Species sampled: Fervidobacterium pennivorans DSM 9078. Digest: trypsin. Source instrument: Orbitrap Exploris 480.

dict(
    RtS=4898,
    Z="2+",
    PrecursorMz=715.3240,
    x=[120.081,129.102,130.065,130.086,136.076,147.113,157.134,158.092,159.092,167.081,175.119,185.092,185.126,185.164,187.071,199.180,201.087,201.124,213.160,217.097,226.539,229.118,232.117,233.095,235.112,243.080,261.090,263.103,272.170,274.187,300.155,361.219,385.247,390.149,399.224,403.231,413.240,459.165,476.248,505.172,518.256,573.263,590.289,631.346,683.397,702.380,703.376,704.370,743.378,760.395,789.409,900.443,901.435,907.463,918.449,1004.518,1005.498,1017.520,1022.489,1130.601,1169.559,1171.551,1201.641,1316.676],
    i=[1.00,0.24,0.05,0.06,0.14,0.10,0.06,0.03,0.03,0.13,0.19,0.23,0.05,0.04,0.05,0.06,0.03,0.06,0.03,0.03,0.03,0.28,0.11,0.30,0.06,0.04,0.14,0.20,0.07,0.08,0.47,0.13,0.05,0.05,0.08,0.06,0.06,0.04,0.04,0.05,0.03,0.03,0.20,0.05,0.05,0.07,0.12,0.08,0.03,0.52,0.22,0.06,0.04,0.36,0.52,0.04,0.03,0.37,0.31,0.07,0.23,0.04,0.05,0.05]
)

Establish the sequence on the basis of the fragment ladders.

Charge 2+ and m/z 715.3240 put the neutral mass of the precursor at 1428.633 Da.

y series, C-terminal residue first, counted from water plus a proton (19.018):
y1 175.119: +156.101 = R
y2 274.187: +99.068 = V
y3 361.219: +87.032 = S
y4 476.248: +115.029 = D
y5 590.289: +114.041 = N
y6 703.376: +113.087 = L/I
y7 760.395: +57.019 = G
y8 907.463: +147.068 = F
y9 1022.489: +115.026 = D
y10 1169.559: +147.070 = F
End of the y ladder to MH+: 260.08 = perhaps E + M (order unknown)

Partial sequence: <gap 260.08>FDFGLNDSVR. Leu and Ile weigh the same, so both are written L.

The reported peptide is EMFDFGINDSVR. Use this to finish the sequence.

The gap of 260.08 is EM, calculated 260.083.
Peptide mass: 1428.634 Da (calculated).

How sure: 99%
Annotation: 120.081 [imm(F)] | 760.395 [y_7] | 907.463 [y_8] | 1022.489 [y_9] | 233.095 [a_2] | 1169.559 [y_10] | 263.103 [FD internal] | 590.289 [y_5] | 175.119 [y_1] | 261.090 [b_2] | 361.219 [y_3] | 703.376 [y_6] | 274.187 [y_2] | 505.172 [b_4-18] | 390.149 [b_3-18] | 476.248 [y_4] | 243.080 [b_2-18] | 573.263 [y_5-17] | 158.092 [y_1-17]
Another precursor seems to contribute: IDALVESALDEVR (2+), giving 229.118 [b_2] | 300.155 [b_3] | 403.231 [y_3] | 413.240 [b_4] | 518.256 [y_4] | 631.346 [y_5] | 702.380 [y_6] | 789.409 [y_7] | 918.449 [y_8] | 1017.520 [y_9] | 1130.601 [y_10] | 1201.641 [y_11] | 1316.676 [y_12]